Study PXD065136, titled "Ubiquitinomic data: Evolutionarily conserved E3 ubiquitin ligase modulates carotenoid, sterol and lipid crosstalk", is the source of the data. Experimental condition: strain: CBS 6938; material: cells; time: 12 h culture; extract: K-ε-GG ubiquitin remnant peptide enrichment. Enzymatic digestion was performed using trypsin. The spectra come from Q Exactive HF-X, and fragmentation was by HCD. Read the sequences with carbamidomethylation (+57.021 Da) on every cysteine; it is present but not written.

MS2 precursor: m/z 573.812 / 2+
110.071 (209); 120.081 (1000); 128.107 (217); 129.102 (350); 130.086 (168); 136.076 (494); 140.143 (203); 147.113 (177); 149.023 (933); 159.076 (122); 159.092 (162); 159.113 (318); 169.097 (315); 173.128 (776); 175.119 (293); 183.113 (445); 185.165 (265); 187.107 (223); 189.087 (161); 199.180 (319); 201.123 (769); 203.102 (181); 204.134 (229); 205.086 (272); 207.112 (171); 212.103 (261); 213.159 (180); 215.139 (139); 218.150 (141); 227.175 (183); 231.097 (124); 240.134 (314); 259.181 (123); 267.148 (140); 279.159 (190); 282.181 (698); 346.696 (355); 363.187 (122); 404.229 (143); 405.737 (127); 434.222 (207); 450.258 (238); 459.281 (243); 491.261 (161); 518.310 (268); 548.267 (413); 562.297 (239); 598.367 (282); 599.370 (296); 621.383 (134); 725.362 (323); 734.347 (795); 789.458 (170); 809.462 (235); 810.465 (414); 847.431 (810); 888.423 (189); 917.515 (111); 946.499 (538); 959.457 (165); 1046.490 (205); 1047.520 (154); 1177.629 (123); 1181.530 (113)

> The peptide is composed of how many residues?
10 residues.

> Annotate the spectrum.
147.113 y1, 204.134 y2, 434.222 y4, 548.267 y5, 734.347 y6, 847.431 y7, 946.499 y8, 201.123 b2, 129.102 y1-H2O, 130.086 y1-NH3, 187.107 y2-NH3, 183.113 b2-H2O, 282.181 b3-H2O, 173.128 a2, 159.092 imm. W

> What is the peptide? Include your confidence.
* VTVLWNTEGK (confidence 0.99)